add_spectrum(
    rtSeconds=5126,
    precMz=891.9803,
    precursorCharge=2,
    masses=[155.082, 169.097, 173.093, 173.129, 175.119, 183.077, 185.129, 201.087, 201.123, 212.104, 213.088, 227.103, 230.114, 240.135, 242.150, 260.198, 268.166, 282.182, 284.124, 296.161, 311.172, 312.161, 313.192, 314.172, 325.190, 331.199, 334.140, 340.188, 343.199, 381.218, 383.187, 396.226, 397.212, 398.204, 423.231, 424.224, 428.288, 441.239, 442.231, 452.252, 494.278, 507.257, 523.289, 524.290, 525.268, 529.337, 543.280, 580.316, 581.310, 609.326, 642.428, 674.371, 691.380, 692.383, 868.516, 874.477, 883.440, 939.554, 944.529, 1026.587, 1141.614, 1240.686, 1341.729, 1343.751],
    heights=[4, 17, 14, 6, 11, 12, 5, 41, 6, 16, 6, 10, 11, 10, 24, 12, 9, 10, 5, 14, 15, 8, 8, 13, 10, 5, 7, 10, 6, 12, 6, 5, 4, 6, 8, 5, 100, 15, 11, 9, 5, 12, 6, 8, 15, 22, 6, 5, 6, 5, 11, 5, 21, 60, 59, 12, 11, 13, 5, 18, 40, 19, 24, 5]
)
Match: EALQTVDSAPELTPALK (firm, 99%)
Modified residues: none
Molecular formula: C78H131N19O28
Calculated mass: 1781.9411 Da
Bonds covered: 11 of 16
From protein: Signal recognition particle subunit SRP72 (A0A8R2M5E1)
Protein positions: 94-110
Organism: Bombyx mori
Measured neutral mass: 1781.946 Da
Residues the ladder does not order: E1-A2, P10-L12, P14-A15, L16-K17
Peak identities:
169.097,AP internal
173.093,a2
173.129,TV-CO internal
183.077,b2-H2O
185.129,AL internal
201.087,b2
201.123,TV internal
212.104,QT-H2O internal
227.103,PE internal
230.114,QT internal
242.150,LQ internal
260.198,y2
282.182,PAL internal
296.161,b3-H2O
314.172,b3
325.190,LQT-H2O internal
340.188,PEL internal
343.199,LQT internal
424.224,b4-H2O
428.288,y4
441.239,PELT internal
442.231,b4
525.268,b5-H2O
529.337,y5
543.280,b5
609.326,PELTPA internal
868.516,y8
939.554,y9
1026.587,y10
1141.614,y11
1240.686,y12
1341.729,y13

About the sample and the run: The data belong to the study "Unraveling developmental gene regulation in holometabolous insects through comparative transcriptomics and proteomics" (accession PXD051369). The analysed material came from Bombyx mori. Conditions of this sample: material: whole animal; time: pupa, day 3 post-pupation; stage: pupa. Proteins were cut into peptides with trypsin. Spectra were acquired by HCD fragmentation; the instrument was Orbitrap Exploris 480.